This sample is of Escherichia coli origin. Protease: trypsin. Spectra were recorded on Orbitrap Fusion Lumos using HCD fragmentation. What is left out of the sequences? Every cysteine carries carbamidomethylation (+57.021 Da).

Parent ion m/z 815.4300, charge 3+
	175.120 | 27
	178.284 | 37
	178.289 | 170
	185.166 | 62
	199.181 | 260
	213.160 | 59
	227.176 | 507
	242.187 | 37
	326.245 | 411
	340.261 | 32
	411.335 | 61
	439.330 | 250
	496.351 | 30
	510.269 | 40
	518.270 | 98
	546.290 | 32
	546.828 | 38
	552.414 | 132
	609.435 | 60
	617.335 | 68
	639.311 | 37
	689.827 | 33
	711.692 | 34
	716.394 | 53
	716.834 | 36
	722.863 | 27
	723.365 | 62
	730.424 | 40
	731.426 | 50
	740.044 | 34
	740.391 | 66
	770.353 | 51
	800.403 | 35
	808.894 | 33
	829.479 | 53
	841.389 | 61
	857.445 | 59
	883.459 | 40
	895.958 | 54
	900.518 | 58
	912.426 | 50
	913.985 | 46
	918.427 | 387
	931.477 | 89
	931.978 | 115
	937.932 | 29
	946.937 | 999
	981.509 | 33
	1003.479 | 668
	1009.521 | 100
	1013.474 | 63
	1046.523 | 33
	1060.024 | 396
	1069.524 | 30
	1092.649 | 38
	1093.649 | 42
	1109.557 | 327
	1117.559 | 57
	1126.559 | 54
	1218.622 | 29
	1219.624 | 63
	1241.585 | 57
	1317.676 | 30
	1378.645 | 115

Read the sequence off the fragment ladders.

The 3+ precursor ion, m/z 815.4300, has neutral mass 2443.268 Da.

y series (read from the C-terminus; start 19.018, water plus a proton):
y1 175.120: +156.102 = R
y? 510.269: +335.149 = a gap that this step does not resolve
y? 639.311: +129.042 = E
y? 770.353: +131.042 = M
y? 841.389: +71.036 = A
y? 912.426: +71.037 = A
y? 1013.474: +101.048 = T
y? 1126.559: +113.085 = L/I
y? 1241.585: +115.026 = D
y? 1378.645: +137.060 = H
Final y -> MH+: 1065.63 = a gap that this step does not resolve

b series | from N-terminus | start H+ (1.007):
b2 227.176: +226.169 = perhaps L/I + L/I
b3 326.245: +99.069 = V
b4 439.330: +113.085 = L/I
b5 552.414: +113.084 = L/I
b6 609.435: +57.021 = G

b 609.435 plus y 1378.645 differs from the neutral mass plus two protons by 457.20 = a gap that this step does not resolve

These singly charged ions give only part of the sequence: {226.169}VLLG{457.20}HDLTAAME{335.149}R. L stands for leucine or isoleucine, which have the same mass.

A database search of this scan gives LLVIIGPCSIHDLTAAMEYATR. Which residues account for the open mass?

226.169 = LL (calculated 226.168)
457.20 = PC[Carbamidomethyl]SI (calculated 457.200)
335.149 = YAT (calculated 335.148)
The peptide's calculated mass is 2443.260 Da.

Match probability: 99%
Peak assignments:
  175.120 y1+ +R
  510.269 y4+ +YAT
  639.311 y5+ +E
  770.353 y6+ +M
  841.389 y7+ +A
  912.426 y8+ +A
  1013.474 y9+ +T
  1126.559 y10+ +L
  1241.585 y11+ +D
  1378.645 y12+ +H
  689.827 y12++
  918.427 y16++
  946.937 y17++ +G
  1003.479 y18++ +I
  1060.024 y19++ +I
  1109.557 y20++ +V
  740.044 y20+++
  227.176 b2+ +LL
  326.245 b3+ +V
  439.330 b4+ +I
  552.414 b5+ +I
  609.435 b6+ +G
  937.932 y17-H2O++
  199.181 a2+
  411.335 a4+
  185.166 int(LV-CO)
  213.160 int(LV)
Further peaks fit a co-eluting peptide: IQELMAQGMSSGQAIALVAEELR, 3+, precursor 815.76. Ions: y4+ 546.290, y6+ 716.394, y7+ 829.479, y8+ 900.518